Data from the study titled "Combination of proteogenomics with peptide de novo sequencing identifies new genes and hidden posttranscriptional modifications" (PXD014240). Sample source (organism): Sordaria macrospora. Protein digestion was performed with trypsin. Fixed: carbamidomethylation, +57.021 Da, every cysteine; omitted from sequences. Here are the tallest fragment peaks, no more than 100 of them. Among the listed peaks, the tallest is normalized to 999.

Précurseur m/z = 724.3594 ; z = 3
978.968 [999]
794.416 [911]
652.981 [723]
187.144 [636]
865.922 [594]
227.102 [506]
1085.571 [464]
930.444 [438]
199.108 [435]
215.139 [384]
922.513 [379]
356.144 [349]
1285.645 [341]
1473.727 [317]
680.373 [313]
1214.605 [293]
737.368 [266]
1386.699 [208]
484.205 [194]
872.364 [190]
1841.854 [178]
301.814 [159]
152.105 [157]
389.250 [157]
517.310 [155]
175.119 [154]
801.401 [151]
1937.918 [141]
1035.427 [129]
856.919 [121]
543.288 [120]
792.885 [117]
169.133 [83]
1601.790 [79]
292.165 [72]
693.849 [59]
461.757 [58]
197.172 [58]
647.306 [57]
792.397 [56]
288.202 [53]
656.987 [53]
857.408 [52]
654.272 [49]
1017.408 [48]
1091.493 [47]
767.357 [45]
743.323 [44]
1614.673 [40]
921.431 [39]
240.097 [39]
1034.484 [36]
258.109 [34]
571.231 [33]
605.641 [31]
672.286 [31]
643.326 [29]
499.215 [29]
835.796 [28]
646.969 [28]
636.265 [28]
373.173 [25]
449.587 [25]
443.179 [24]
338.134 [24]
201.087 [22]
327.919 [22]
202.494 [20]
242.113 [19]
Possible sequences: {"LTPEEQSTAEYKNYQTLR": 0.99}
Chemical formula: C94H147N25O34; Precursor mass error: +1.0 ppm; Intensity explained: 87%; Backbone bonds with an ion: 16 of 17; Protein match: HECT-type E3 ubiquitin transferase (SMACR_06263, A0A8S8ZDN5); Measured neutral mass: 2170.056 Da; Order not shown by the fragments: L1-T2
Labelled peaks:
175.119: y1
187.144: a2
199.108: internal TP
201.087: internal AE
215.139: b2
227.102: internal PE
240.097: internal EQ-H2O
258.109: internal EQ
288.202: y2
292.165: internal YK
338.134: internal PEE-H2O
356.144: internal PEE
389.250: y3
461.757: y7²⁺
484.205: internal PEEQ
517.310: y4
543.288: y8²⁺
571.231: internal PEEQS
643.326: y10²⁺
652.981: y16³⁺
672.286: internal PEEQST
680.373: y5
693.849: y11²⁺
737.368: y12²⁺
767.357: b7-H2O
792.397: y13-H2O²⁺
792.885: y13-NH3²⁺
794.416: y6
801.401: y13²⁺
856.919: y14-H2O²⁺
857.408: y14-NH3²⁺
865.922: y14²⁺
921.431: y15-H2O²⁺
922.513: y7
930.444: y15²⁺
978.968: y16²⁺
1085.571: y8
1214.605: y9
1285.645: y10
1386.699: y11
1473.727: y12
1601.790: y13
1841.854: y15-H2O